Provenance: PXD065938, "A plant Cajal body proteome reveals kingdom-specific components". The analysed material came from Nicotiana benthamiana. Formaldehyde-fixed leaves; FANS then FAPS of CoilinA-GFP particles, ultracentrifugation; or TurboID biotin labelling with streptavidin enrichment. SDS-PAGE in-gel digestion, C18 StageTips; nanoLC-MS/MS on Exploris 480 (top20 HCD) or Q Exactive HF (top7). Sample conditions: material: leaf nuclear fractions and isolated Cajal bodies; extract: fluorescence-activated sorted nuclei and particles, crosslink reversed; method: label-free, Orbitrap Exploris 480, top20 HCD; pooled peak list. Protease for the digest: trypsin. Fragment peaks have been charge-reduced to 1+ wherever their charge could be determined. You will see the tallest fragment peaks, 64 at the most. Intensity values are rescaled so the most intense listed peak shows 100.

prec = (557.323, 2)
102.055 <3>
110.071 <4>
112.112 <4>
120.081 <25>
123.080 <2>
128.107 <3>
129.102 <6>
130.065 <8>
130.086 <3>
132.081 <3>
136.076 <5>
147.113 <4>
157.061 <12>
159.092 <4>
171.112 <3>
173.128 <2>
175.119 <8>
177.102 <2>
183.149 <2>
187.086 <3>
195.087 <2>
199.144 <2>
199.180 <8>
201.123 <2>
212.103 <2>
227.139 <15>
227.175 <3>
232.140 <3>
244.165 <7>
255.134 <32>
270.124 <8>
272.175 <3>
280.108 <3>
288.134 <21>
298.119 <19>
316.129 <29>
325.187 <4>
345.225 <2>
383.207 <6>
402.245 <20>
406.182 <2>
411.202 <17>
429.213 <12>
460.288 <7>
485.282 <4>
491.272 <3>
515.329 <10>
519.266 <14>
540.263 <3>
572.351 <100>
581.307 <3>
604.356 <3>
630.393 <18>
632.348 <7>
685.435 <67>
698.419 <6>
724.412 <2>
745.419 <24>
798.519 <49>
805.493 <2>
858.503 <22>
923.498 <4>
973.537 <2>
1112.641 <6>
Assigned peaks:
- 572.351: y6
- 685.435: y7
- 798.519: y8
- 316.129: b2
- 288.134: a2
- 402.245: y4
- 298.119: b2-H2O
- 411.202: b3-H2O
- 429.213: b3
- 515.329: y5
- 175.119: y1
- 199.180: int LI-CO
- 159.092: imm(W)
- 171.112: int IG
- 232.140: y2
- 102.055: a1
- 581.307: b5-H2O
- 227.175: int LI
- 345.225: y3
Call: EWLIGLGLGR (0.99)
Formula: C52H84N14O13 | Calculated monoisotopic mass: 1112.6342 Da | Explained intensity: 56% | Bonds covered: 8 of 9 | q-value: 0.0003